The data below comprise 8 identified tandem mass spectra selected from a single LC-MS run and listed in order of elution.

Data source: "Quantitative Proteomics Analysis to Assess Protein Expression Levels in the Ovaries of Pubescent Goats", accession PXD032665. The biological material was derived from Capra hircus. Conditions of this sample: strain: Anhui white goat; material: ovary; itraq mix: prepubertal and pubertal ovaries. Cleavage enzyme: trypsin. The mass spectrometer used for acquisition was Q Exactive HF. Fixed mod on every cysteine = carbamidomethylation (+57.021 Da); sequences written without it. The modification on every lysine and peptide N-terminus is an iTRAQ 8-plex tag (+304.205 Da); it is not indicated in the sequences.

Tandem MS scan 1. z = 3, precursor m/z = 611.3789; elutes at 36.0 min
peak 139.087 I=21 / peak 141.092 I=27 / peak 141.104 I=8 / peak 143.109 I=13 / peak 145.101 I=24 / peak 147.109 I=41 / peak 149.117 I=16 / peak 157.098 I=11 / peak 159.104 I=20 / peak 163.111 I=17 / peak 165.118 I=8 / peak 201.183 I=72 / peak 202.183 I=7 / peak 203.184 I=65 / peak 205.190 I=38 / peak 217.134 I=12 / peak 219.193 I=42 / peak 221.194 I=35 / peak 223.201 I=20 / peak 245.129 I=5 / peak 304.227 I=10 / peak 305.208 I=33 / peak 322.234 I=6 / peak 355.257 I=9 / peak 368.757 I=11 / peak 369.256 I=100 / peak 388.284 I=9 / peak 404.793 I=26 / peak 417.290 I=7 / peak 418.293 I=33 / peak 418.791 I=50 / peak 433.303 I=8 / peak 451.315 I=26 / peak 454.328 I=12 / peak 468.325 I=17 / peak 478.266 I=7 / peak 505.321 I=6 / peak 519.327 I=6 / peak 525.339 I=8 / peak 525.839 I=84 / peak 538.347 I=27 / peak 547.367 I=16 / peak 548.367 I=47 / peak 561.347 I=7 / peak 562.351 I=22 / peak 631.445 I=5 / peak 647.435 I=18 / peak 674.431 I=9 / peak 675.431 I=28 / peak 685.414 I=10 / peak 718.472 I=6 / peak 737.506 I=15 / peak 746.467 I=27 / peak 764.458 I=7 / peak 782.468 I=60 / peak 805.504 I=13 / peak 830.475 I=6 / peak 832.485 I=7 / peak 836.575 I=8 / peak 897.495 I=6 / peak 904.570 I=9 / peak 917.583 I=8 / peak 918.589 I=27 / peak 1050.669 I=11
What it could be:
- KVVDPFSK: confident
Mass error: -10.2 ppm
Bonds covered: 7 of 7
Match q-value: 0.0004
Fragment annotation: b1^2+ at 369.256, b4^2+ at 525.839, y4 at 782.468, b2^2+ at 418.791, whole tag at 305.208, y2 at 538.347, y1 at 451.315, b3^2+ at 468.325, b1 at 737.506, b4 at 1050.669, y3 at 685.414, y1-18 at 433.303, b2 at 836.575, y4-18 at 764.458, y5 at 897.495

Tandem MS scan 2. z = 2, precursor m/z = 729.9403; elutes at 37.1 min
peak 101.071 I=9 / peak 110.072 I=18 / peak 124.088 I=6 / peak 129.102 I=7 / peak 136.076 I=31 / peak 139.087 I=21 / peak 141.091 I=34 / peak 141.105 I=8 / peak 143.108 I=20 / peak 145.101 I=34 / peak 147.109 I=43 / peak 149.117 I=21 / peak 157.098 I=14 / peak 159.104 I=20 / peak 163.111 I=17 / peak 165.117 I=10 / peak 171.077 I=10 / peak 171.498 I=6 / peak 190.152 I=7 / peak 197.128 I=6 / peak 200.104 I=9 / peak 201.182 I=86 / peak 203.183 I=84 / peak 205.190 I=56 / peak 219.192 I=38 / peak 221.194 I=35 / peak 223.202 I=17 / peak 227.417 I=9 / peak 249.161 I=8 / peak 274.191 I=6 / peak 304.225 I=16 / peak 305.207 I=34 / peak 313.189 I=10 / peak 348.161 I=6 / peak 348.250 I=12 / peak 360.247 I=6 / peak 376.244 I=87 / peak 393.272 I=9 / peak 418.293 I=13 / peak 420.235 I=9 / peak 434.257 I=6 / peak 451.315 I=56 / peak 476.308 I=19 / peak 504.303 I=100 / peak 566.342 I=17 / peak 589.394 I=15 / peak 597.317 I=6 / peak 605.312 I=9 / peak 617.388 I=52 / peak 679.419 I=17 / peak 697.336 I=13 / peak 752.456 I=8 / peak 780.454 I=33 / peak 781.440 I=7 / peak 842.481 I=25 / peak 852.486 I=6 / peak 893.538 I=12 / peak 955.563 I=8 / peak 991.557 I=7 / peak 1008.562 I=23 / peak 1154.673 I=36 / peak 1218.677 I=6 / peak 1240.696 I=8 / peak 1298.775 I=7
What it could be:
- AQIYLDK: confident
Mass error: -2.9 ppm
Bonds covered: 6 of 6
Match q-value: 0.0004
Fragment annotation: b2 at 504.303, b1 at 376.244, y1 at 451.315, b3 at 617.388, b4 at 780.454, Imm-Y at 136.076, y4 at 842.481, b6 at 1008.562, a2 at 476.308, y2 at 566.342, y3 at 679.419, a3 at 589.394, a1 at 348.250, b5 at 893.538, Imm-Q at 101.071, y5 at 955.563, a4 at 752.456, b6-17 at 991.557

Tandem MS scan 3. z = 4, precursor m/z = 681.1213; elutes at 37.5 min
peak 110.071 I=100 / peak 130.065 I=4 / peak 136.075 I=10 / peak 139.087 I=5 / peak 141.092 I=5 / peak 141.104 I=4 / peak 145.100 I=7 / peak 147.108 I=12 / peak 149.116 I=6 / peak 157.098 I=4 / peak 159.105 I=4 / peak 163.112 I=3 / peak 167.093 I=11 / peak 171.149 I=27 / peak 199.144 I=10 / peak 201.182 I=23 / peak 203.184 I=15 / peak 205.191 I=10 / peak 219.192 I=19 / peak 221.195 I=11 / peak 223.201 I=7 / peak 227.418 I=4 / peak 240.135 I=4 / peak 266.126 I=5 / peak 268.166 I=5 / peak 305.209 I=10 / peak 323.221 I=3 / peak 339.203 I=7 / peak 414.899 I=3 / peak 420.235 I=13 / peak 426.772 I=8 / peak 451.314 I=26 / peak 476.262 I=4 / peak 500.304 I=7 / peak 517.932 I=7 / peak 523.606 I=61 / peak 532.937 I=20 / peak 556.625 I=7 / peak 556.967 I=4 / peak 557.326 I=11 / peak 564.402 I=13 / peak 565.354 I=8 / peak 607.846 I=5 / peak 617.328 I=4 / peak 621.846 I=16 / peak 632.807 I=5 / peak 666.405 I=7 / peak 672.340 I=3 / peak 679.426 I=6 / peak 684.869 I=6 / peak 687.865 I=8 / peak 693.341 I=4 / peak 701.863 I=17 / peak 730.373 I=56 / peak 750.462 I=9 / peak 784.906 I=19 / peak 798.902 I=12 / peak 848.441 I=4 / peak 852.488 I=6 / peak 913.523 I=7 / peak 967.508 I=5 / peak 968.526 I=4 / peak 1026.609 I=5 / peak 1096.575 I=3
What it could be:
- DKFNECGHVLYADIK: confident
Mass error: -6.0 ppm
Bonds covered: 14 of 14
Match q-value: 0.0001
Protein: Heterogeneous nuclear ribonucleoprotein M (HNRNPM, A0A452G6T0)
Position in protein: 632-646
Fragment annotation: Imm-H at 110.071, b7^2+ at 730.373, y1 at 451.314, b8^3+ at 532.937, b6^2+ at 701.863, b5^2+ at 621.846, b1 at 420.235, y2 at 564.402, b8^2+ at 798.902, b4^2+ at 557.326, whole tag at 305.209, Imm-Y at 136.075, y4 at 750.462, b2^2+ at 426.772, y5 at 913.523, b3^2+ at 500.304, y3 at 679.426, y6 at 1026.609, b9^2+ at 848.441

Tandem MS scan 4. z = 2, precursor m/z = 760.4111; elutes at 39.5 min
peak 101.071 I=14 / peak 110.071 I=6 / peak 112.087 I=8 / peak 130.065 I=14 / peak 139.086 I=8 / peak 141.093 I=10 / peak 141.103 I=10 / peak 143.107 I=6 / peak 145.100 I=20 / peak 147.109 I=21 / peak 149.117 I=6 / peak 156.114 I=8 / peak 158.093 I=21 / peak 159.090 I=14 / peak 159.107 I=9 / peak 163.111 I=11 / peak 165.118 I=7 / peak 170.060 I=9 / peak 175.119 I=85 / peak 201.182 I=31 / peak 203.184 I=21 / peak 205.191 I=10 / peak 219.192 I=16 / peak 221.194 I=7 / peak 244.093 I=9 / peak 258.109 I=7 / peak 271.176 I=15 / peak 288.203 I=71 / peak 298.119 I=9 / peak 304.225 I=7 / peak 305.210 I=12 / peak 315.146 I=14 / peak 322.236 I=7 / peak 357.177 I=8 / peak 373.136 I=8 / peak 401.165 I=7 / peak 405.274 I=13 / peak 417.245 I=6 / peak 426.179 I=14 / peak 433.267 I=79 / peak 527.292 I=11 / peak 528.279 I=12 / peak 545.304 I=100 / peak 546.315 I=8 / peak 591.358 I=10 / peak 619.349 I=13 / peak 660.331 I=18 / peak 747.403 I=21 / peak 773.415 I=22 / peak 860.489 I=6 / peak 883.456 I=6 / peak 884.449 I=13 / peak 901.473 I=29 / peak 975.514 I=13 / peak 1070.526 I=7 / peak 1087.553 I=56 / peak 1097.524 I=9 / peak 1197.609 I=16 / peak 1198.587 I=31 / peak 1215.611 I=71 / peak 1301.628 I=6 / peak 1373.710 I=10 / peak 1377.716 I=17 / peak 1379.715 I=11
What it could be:
- QWQLDQELR: confident
Mass error: -1.4 ppm
Bonds covered: 8 of 8
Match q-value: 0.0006
Fragment annotation: y4 at 545.304, y1 at 175.119, b1 at 433.267, y2 at 288.203, y8 at 1087.553, y7 at 901.473, y6 at 773.415, b3 at 747.403, y1-17 at 158.093, y5 at 660.331, y2-17 at 271.176, Imm-W at 159.090, int. WQ at 315.146, Imm-Q at 101.071, b5 at 975.514, b2 at 619.349, y7-17 at 884.449, a1 at 405.274, y4-17 at 528.279, whole tag at 305.210, y4-18 at 527.292, a2 at 591.358, int. DQ at 244.093, int. QLD at 357.177, int. DQE at 373.136, Imm-R-17 at 112.087, y8-17 at 1070.526, int. QE at 258.109, y7-18 at 883.456, y3 at 417.245, b4 at 860.489

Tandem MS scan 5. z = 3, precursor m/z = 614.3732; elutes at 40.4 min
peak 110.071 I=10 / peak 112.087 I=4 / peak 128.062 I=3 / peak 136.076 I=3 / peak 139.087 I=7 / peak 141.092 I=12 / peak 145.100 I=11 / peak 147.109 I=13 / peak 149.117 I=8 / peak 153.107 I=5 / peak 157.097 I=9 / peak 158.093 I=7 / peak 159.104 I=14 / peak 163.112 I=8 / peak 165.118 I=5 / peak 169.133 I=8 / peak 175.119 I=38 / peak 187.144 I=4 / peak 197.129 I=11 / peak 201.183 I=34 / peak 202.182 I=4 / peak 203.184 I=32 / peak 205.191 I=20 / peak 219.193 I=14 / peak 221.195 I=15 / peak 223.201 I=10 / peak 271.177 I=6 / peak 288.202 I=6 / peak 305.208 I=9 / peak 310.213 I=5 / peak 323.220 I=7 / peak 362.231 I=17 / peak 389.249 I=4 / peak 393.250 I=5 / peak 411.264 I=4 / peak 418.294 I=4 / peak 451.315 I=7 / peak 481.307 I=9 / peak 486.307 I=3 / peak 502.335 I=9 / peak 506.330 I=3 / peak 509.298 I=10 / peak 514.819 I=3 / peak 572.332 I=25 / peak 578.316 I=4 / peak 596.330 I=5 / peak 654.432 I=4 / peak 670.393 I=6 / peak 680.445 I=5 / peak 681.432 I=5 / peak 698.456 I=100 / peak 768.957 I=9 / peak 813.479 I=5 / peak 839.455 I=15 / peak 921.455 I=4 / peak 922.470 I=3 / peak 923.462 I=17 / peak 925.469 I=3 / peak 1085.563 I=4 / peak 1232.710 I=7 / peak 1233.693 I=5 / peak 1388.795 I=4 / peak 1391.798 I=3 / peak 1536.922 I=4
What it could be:
- GFSKDPVLTLR: confident
Mass error: -2.9 ppm
Bonds covered: 9 of 10
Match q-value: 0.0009
Fragment annotation: y6 at 698.456, y1 at 175.119, b5^2+ at 572.332, b1 at 362.231, int. PV at 197.129, b2 at 509.298, y4 at 502.335, b9-17^2+ at 768.957, a2 at 481.307, int. PV-28 at 169.133, y1-17 at 158.093, b7^2+ at 670.393, y2 at 288.202, y2-17 at 271.177, b3 at 596.330, int. PVL at 310.213, y7 at 813.479, y6-17 at 681.432, y6-18 at 680.445, Imm-R-17 at 112.087, y3 at 389.249, b3-18 at 578.316, b4^2+ at 514.819

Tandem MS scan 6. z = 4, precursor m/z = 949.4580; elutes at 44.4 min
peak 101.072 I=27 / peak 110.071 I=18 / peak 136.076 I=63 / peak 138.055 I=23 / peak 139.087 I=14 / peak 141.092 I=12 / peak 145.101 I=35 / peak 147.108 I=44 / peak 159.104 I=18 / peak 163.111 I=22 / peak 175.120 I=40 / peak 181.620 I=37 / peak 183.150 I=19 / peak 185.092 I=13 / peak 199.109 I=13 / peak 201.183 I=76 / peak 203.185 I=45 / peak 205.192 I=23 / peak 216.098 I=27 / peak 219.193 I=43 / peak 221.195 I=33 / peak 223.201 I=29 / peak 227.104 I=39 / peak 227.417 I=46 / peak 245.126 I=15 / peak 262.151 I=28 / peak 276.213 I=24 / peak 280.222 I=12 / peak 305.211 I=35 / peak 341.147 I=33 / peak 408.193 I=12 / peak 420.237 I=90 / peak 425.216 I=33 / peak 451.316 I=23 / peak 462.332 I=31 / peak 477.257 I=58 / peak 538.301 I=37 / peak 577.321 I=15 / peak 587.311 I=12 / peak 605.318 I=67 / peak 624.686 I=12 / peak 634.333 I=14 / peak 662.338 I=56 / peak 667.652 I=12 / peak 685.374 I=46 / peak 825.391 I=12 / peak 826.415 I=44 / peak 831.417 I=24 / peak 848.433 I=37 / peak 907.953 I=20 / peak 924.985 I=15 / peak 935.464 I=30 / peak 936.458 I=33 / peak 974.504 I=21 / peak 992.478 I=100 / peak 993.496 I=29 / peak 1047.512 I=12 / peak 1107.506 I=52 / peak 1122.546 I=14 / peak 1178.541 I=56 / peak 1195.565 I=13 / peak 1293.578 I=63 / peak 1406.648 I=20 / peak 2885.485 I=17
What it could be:
- DGQPESEDKYHTAPPQLDADGSYFLYSR: confident
Mass error: -7.7 ppm
Bonds covered: 16 of 27
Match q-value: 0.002
Fragment annotation: y8 at 992.478, b1 at 420.237, b3 at 605.318, Imm-Y at 136.076, y11 at 1293.578, b2 at 477.257, y10 at 1178.541, y9 at 1107.506, y5 at 685.374, y1 at 175.120, int. PE at 227.104, y4 at 538.301, y6 at 848.433, whole tag at 305.211, y3 at 425.216, y7 at 935.464, y2 at 262.151, Imm-Q at 101.072, b5 at 831.417, y12 at 1406.648, Imm-H at 110.071, a3 at 577.321, y2-17 at 245.126, b15-17^2+ at 1122.546, int. PE-28 at 199.109, b3-18 at 587.311, y3-17 at 408.193

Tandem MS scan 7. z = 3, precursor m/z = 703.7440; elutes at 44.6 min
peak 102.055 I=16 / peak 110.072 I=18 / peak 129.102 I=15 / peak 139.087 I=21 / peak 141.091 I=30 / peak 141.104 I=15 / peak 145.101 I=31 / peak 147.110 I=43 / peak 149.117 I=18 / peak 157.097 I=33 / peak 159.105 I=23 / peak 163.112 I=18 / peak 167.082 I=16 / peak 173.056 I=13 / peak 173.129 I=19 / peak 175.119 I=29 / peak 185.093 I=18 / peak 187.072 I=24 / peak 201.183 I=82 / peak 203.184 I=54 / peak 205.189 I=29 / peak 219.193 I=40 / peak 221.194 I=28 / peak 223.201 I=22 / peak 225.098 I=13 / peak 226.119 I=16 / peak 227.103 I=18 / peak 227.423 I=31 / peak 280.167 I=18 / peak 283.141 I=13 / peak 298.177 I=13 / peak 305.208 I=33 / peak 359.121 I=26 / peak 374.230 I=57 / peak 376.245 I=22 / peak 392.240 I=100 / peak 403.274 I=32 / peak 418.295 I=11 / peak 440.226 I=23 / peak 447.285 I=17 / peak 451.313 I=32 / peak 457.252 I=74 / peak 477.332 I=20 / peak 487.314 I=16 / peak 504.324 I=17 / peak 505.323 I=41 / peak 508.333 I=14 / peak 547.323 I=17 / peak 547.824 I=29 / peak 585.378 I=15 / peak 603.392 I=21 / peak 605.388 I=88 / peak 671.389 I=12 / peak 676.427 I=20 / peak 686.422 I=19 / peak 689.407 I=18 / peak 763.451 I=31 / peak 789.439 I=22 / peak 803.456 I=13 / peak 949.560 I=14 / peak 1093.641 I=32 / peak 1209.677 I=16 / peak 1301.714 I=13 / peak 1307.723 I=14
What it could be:
- SIPSLVDGFKPGQR: confident
Mass error: -4.8 ppm
Bonds covered: 7 of 13
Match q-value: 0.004
Fragment annotation: b1 at 392.240, y4 at 457.252, b2 at 505.323, whole tag at 305.208, y7 at 1093.641, y1 at 175.119, y4-17 at 440.226, a2 at 477.332, b4 at 689.407, y7^2+ at 547.323, b2-18 at 487.314, y9 at 1307.723, int. IPS at 298.177, int. PGQ at 283.141, b4-18 at 671.389

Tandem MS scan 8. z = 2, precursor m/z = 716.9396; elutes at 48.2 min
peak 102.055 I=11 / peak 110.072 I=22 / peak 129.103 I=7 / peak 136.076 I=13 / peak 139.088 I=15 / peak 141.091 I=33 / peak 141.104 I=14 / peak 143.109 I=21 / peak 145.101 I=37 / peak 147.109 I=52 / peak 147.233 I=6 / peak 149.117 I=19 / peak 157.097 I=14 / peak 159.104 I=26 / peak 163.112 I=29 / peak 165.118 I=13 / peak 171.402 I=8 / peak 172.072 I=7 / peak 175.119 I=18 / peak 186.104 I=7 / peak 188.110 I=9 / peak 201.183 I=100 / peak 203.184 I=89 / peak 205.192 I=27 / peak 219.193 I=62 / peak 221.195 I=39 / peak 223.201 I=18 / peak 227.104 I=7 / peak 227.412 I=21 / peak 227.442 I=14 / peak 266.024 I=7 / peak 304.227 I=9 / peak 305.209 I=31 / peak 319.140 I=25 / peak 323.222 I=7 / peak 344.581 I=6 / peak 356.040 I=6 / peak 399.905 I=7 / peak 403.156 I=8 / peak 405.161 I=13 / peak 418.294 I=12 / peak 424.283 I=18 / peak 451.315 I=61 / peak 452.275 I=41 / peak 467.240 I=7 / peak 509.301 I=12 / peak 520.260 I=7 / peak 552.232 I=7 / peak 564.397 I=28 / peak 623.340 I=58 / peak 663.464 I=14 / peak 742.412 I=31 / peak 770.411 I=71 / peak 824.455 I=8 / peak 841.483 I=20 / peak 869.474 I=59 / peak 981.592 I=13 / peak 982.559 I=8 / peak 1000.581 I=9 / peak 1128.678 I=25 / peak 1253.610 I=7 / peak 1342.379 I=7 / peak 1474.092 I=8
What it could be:
- FGNFVLK: confident
Mass error: -3.7 ppm
Bonds covered: 6 of 6
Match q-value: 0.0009
Protein: Uridine 5'-monophosphate synthase (UMPS, A0A452G192)
Position in protein: 23-29
Fragment annotation: b4 at 770.411, y1 at 451.315, b5 at 869.474, b3 at 623.340, b1 at 452.275, a4 at 742.412, whole tag at 305.209, y2 at 564.397, int. GNF at 319.140, a5 at 841.483, a1 at 424.283, y3 at 663.464, y6 at 981.592, b2 at 509.301, b6 at 982.559